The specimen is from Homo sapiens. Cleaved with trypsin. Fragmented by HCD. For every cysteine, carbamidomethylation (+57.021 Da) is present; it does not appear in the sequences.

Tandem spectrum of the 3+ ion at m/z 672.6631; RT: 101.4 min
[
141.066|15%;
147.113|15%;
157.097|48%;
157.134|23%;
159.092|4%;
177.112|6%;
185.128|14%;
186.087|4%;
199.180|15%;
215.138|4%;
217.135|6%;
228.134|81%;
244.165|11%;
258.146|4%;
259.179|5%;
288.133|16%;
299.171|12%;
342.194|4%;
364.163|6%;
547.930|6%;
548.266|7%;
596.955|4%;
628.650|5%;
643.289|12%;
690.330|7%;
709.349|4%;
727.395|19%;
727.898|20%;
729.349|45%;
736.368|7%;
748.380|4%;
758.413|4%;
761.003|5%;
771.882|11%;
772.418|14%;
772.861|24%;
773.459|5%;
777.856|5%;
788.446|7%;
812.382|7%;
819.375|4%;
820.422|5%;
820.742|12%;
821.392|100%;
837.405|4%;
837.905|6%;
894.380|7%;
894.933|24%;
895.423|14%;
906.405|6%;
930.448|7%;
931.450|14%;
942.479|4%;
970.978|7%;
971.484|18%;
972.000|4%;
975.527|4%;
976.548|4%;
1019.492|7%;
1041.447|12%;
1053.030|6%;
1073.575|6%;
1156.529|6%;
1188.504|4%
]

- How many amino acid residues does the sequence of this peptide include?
  18 residues long.

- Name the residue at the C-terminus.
  Residue: arginine (R).

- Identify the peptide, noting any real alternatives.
  (+43.01)-LAFPSPFGHLSEGFSHSR, very strong

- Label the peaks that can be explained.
  821.392,y15++
228.134,b2+
157.097,b1+
729.349,y13++
772.861,y14++
894.933,y16++
548.266,y15+++ isotope
690.330,y6+
930.448,y17++
1019.492,y9+
812.382,y15-H2O++
547.930,y15+++
906.405,y8+
819.375,y7+
596.955,y16+++